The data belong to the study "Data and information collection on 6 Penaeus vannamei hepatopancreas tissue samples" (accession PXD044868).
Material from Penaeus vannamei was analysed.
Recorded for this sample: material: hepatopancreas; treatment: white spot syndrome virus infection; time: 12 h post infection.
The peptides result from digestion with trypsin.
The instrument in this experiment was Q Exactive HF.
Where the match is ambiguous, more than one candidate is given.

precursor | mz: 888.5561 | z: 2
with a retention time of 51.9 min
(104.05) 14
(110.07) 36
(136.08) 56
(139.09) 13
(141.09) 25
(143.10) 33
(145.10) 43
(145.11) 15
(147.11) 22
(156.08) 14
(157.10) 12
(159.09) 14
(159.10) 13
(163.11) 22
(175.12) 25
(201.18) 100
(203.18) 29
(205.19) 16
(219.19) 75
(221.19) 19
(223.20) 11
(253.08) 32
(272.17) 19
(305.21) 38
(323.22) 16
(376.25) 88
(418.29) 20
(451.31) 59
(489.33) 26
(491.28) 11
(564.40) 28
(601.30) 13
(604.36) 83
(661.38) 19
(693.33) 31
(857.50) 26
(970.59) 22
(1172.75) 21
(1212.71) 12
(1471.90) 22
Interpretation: (+304.21)-ALDGPVLLELK(+304.21) (0.99)
Theoretical neutral mass: 1775.1018 Da
Precursor mass error: -2.3 ppm
Explained intensity: 32%
Source protein: Uncharacterized protein (C7M84_017332, A0A3R7LUK1)
Location: 351-361
Protein's organism: Penaeus vannamei
Precursor neutral mass: 1775.098 Da
Order taken from the database: P5-V6, L8-E9
Labelled peaks:
(104.05) 14 <none>
(110.07) 36 <none>
(136.08) 56 <none>
(139.09) 13 <none>
(141.09) 25 <none>
(143.10) 33 <none>
(145.10) 43 <none>
(145.11) 15 <none>
(147.11) 22 <none>
(156.08) 14 <none>
(157.10) 12 <none>
(159.09) 14 <none>
(159.10) 13 <none>
(163.11) 22 <none>
(175.12) 25 <none>
(201.18) 100 <none>
(203.18) 29 <none>
(205.19) 16 <none>
(219.19) 75 <none>
(221.19) 19 <none>
(223.20) 11 <none>
(253.08) 32 <none>
(272.17) 19 <none>
(305.21) 38 <none>
(323.22) 16 <none>
(376.25) 88 <b1>
(418.29) 20 <none>
(451.31) 59 <y1>
(489.33) 26 <b2>
(491.28) 11 <none>
(564.40) 28 <y2>
(601.30) 13 <none>
(604.36) 83 <b3>
(661.38) 19 <b4>
(693.33) 31 <none>
(857.50) 26 <b6>
(970.59) 22 <b7>
(1172.75) 21 <y8>
(1212.71) 12 <b9>
(1471.90) 22 <none>